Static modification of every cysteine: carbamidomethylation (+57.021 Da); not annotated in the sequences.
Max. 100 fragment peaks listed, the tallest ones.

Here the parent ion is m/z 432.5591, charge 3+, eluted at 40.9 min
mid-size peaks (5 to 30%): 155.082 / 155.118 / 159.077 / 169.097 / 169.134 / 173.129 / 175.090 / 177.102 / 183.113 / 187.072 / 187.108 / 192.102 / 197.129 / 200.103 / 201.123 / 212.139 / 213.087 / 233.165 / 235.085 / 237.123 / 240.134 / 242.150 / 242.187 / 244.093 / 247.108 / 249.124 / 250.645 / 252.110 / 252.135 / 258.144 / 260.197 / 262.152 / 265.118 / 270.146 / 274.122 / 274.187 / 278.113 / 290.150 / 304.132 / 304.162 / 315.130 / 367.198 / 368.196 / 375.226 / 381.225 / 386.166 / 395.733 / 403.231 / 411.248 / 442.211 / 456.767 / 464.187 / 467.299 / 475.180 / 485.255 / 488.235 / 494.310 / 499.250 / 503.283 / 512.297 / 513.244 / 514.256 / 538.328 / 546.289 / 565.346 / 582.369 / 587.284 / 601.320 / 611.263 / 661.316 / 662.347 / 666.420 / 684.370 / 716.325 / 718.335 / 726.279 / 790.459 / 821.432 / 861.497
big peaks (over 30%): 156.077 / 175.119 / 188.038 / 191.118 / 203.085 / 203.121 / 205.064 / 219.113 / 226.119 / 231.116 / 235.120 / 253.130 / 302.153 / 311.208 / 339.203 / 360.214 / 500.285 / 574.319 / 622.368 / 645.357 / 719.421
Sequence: GM(ox)VMAAPGAIKPH (near certain, 99%)
Bond coverage: 11 of 12
Protein match: Elongation factor Tu, apicoplast (tufA, D2WLI9)
Cleavage: one end was not made by the enzyme
Residues whose order the peaks leave open: G1-M2
Identified fragments: y1 (156.077) | y2 (253.130) | y3 (381.225) | y3^2+ (191.118) | y4 (494.310) | y5 (565.346) | y6 (622.368) | y7 (719.421) | y7^2+ (360.214) | y8 (790.459) | y8^2+ (395.733) | y9 (861.497) | b2 (205.064) | b3 (304.132) | y2-H2O (235.120) | b3-CH4SO (240.134) | b5-CH4SO (442.211) | int. APG (226.119) | int. GAI (242.150) | int. MAA (274.122) | int. VMA (302.153) | int. PGAI (339.203) | int. PGAIK (467.299)

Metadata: Protease: trypsin. Spectrometer: Q Exactive.